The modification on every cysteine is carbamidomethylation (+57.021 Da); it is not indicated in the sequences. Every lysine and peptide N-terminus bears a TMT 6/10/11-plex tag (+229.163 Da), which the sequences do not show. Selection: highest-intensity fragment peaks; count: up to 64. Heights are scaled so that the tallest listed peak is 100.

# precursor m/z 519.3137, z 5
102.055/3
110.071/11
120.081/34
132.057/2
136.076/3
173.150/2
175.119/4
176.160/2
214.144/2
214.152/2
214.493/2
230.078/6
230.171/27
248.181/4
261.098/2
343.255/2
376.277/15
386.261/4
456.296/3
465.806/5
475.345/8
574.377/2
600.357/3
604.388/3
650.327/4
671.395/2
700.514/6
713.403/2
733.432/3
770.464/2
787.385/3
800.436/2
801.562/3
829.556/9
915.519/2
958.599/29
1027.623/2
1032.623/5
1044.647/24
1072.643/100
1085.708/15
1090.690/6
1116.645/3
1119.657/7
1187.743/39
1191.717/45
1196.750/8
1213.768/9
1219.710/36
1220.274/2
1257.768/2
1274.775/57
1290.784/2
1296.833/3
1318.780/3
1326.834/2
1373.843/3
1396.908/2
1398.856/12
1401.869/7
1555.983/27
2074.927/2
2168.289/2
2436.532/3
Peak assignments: y1 +K 376.277 | y2 +V 475.345 | y3 +E 604.388 | y4 +E 733.432 | y5 +K 1090.690 | y6 +P 1187.743 | y7 +S 1274.775 | y8 +V 1373.843 | b1 +I 343.255 | b2 +K 700.514 | b3 +E 829.556 | b4 +E 958.599 | b5 +N 1072.643 | b6 +F 1219.710 | b7 +V 1318.780 | y13-H2O++ 1116.645 | a3 801.562 | a5 1044.647 | a6 1191.717 | a7 1290.784 | int(SPKE) 671.395 | int(PKEE) 713.403 | immonium E 102.055 | immonium F 120.081 | intact tag 230.171
Peptide call: IKEENFVSPKEEVK, confident
Chemical formula: C107[13C]16H202N22[15N]4O33
Matched intensity: 72%
Bonds covered: 13 of 13
Precursor neutral mass: 2591.532 Da

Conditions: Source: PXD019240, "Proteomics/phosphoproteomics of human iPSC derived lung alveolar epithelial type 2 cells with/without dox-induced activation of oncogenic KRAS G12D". Sample source (organism): Homo sapiens. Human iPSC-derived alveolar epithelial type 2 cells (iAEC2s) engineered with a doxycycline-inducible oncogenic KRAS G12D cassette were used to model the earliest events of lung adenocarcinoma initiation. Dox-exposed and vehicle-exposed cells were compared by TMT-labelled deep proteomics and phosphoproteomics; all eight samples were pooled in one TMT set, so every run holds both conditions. Proteolysis was carried out with trypsin. The instrument was Q Exactive HF-X. These are deconvoluted peaks, so an ion of higher charge, the precursor included, can appear at its 1+ m/z.